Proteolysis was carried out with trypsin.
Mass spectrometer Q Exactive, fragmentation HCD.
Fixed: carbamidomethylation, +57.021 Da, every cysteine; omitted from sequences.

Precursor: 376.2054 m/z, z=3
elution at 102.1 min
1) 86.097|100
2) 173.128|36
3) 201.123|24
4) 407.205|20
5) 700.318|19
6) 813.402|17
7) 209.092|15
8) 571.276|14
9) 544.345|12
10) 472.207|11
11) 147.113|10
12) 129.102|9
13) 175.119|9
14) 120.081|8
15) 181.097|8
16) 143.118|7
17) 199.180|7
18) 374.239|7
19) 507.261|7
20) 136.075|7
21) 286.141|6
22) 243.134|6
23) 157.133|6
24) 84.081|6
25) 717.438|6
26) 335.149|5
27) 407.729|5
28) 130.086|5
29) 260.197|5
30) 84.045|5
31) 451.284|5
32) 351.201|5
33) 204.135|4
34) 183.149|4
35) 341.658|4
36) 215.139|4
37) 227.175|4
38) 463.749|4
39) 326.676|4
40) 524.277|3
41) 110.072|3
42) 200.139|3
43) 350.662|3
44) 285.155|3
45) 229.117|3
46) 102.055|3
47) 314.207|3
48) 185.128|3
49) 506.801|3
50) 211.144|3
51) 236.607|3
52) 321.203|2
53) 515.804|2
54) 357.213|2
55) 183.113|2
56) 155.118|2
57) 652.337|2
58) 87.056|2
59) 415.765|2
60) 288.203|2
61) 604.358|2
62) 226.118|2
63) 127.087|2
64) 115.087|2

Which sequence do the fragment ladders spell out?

The precursor m/z of 376.2054 at charge 3+ translates to a neutral mass of 1125.594 Da.

y series from the C-terminal end, starting value H2O + H+ (19.018):
y1 175.119: +156.101 = R
y2 335.149: +160.030 = C(+57.02)
y3 472.207: +137.058 = H
y4 571.276: +99.069 = V
y5 700.318: +129.042 = E
y6 813.402: +113.084 = L/I
Spacing between the final y ion and MH+: 313.20 = an unresolved gap

Beginning at a proton (1.007), read the b ions from the N-terminus:
b2 201.123: +200.116 = a mass that would fit L/I + S, or T + V
b3 314.207: +113.084 = L/I

Combined: (200.116 Da)LLEVHCR. These steps give only the mass of each gap. L is written for L/I.

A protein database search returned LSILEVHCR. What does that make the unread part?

200.116: LS, 200.116 by calculation
Total: 1125.596 Da calculated, 1125.594 Da from the precursor.

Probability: 0.99
Assigned peaks: L/I immonium = 86.097; a2+ = 173.128; b2+ = 201.123; y6++ = 407.205; y5+ = 700.318; y6+ = 813.402; y4+ = 571.276; y3+ = 472.207; y1+ = 175.119; int IL-CO = 199.180; y8++ = 507.261; y4++ = 286.141; int LE = 243.134; y2+ = 335.149; E-H2O immonium = 84.045; y5-H2O++ = 341.658; int LE-CO = 215.139; int IL = 227.175; y7++ = 463.749; H immonium = 110.072; y5++ = 350.662; int EV = 229.117; E immonium = 102.055; b3+ = 314.207; y3++ = 236.607; b2-H2O+ = 183.113